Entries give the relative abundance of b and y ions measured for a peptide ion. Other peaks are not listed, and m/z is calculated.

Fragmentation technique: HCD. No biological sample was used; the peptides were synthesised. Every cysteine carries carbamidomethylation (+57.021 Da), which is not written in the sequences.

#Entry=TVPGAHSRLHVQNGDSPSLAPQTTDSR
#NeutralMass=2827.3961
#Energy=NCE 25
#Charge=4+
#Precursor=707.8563
'175.119': 1 "y1";
'201.123': 1 "b2";
'262.151': 1 "y2";
'377.178': 1 "y3";
'402.696': 11 "y7^2";
'438.215': 1 "y8^2";
'478.226': 1 "y4";
'579.273': 2 "y5";
'585.296': 1 "b17^3";
'586.799': 1 "y11^2";
'614.306': 1 "b18^3";
'652.001': 1 "b19^3";
'675.680': 1 "b20^3";
'707.332': 100 "y6";
'784.400': 1 "b23^3";
'785.398': 1 "b15^2";
'804.385': 10 "y7";
'828.914': 1 "b16^2";
'875.422': 1 "y8";
'876.767': 1 "y25^3";
'877.440': 1 "b17^2";
'920.956': 3 "b18^2";
'977.498': 2 "b19^2";
'988.506': 1 "y9";
'1013.017': 7 "b20^2";
'1075.538': 1 "y10";
'1155.638': 1 "b11"

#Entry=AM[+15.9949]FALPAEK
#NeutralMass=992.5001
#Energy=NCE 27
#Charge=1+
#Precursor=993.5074
'219.080': 3 "b2";
'276.155': 1 "y2";
'347.193': 1 "y3";
'366.148': 7 "b3";
'437.185': 20 "b4";
'444.245': 100 "y4";
'550.269': 13 "b5";
'557.329': 10 "y5";
'628.366': 3 "y6";
'647.322': 2 "b6";
'718.359': 2 "b7";
'775.435': 6 "y7";
'847.402': 5 "b8"

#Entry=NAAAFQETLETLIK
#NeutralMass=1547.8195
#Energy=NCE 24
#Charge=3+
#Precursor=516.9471
'147.113': 32 "y1";
'186.087': 100 "b2";
'187.144': 15 "y3^2";
'257.124': 48 "b3";
'260.197': 32 "y2";
'328.162': 75 "b4";
'358.731': 11 "y6^2";
'409.255': 15 "y7^2";
'475.230': 42 "b5";
'603.289': 26 "b6";
'603.371': 63 "y5";
'611.340': 22 "y10^2";
'646.858': 10 "y11^2";
'716.455': 73 "y6";
'732.331': 26 "b7";
'817.503': 75 "y7";
'833.379': 11 "b8";
'946.546': 37 "y8"

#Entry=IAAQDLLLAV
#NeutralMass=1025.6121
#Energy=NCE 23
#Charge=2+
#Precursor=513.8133
'118.086': 52 "y1";
'185.128': 27 "b2";
'189.123': 100 "y2";
'499.251': 29 "b5";
'612.335': 34 "b6";
'725.419': 97 "b7";
'838.503': 57 "b8"

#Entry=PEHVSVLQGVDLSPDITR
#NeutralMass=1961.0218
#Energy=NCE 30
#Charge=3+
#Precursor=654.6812
'175.119': 9 "y1";
'227.103': 6 "b2";
'276.167': 6 "y2";
'301.169': 23 "y5^2";
'325.169': 4 "b6^2";
'344.685': 10 "y6^2";
'364.162': 8 "b3";
'381.711': 7 "b7^2";
'389.251': 13 "y3";
'445.740': 19 "b8^2";
'463.230': 12 "b4";
'474.251': 35 "b9^2";
'504.278': 11 "y4";
'523.785': 4 "b10^2";
'550.262': 9 "b5";
'581.299': 28 "b11^2";
'601.330': 100 "y5";
'649.330': 29 "b6";
'681.357': 4 "b13^2";
'688.362': 78 "y6";
'762.414': 33 "b7";
'801.446': 38 "y7";
'890.473': 19 "b8";
'916.473': 87 "y8";
'947.495': 34 "b9";
'1015.542': 7 "y9";
'1046.563': 7 "b10";
'1072.563': 26 "y10";
'1161.590': 11 "b11"

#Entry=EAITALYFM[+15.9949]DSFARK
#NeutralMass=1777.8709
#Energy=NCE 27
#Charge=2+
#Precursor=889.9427
'147.113': 6 "y1";
'201.087': 37 "b2";
'303.214': 9 "y2";
'314.171': 23 "b3";
'374.251': 9 "y3";
'415.219': 21 "b4";
'486.256': 58 "b5";
'509.245': 1 "y8^2";
'521.319': 8 "y4";
'590.776': 7 "y9^2";
'599.340': 33 "b6";
'608.352': 39 "y5";
'647.318': 14 "y10^2";
'682.837': 19 "y11^2";
'723.378': 14 "y6";
'733.361': 73 "y12^2";
'762.403': 13 "b7";
'789.903': 32 "y13^2";
'816.890': 2 "b14^2";
'825.421': 14 "y14^2";
'870.414': 30 "y7";
'909.472': 6 "b8";
'1017.482': 71 "y8";
'1056.507': 2 "b9";
'1171.534': 6 "b10";
'1180.546': 100 "y9";
'1293.630': 54 "y10";
'1364.667': 24 "y11";
'1465.714': 21 "y12"

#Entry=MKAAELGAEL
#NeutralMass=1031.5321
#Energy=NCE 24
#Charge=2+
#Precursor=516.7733
'132.102': 68 "y1";
'260.143': 7 "b2";
'261.145': 63 "y2";
'332.182': 100 "y3";
'386.705': 8 "b8^2";
'389.203': 10 "y4";
'402.217': 9 "b4";
'451.226': 44 "b9^2";
'502.287': 12 "y5";
'531.260': 13 "b5";
'631.330': 5 "y6";
'644.344': 22 "b6";
'701.365': 14 "b7";
'702.367': 3 "y7";
'772.402': 54 "b8";
'773.404': 29 "y8";
'901.445': 96 "b9"

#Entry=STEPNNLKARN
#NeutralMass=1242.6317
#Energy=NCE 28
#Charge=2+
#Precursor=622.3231
'189.087': 7 "b2";
'289.162': 4 "y2";
'318.130': 3 "b3";
'360.199': 7 "y3";
'463.762': 100 "y8^2";
'488.294': 8 "y4";
'528.283': 15 "y9^2";
'556.296': 8 "b10^2";
'601.378': 3 "y5";
'715.421': 4 "y6";
'829.464': 4 "y7";
'926.517': 38 "y8";
'1055.559': 4 "y9"

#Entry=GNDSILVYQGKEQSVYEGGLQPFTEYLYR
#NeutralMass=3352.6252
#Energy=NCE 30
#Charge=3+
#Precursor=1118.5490
'172.072': 3 "b2";
'175.119': 9 "y1";
'287.099': 4 "b3";
'338.182': 7 "y2";
'374.131': 6 "b4";
'451.266': 5 "y3";
'487.215': 6 "b5";
'544.774': 4 "y8^2";
'600.299': 9 "b6";
'614.330': 12 "y4";
'699.367': 2 "b7";
'722.367': 2 "y12^2";
'743.372': 9 "y5";
'760.373': 2 "b14^2";
'844.420': 13 "y6";
'862.430': 2 "b8";
'990.489': 2 "b9";
'991.488': 8 "y7";
'1088.541': 100 "y8";
'1182.579': 3 "y20^2";
'1216.600': 19 "y9";
'1304.648': 2 "b12";
'1329.684': 5 "y10";
'1370.659': 1 "b25^2";
'1386.705': 8 "y11";
'1432.707': 3 "b13";
'1443.727': 17 "y12";
'1572.769': 8 "y13";
'1735.833': 8 "y14";
'1834.901': 2 "y15"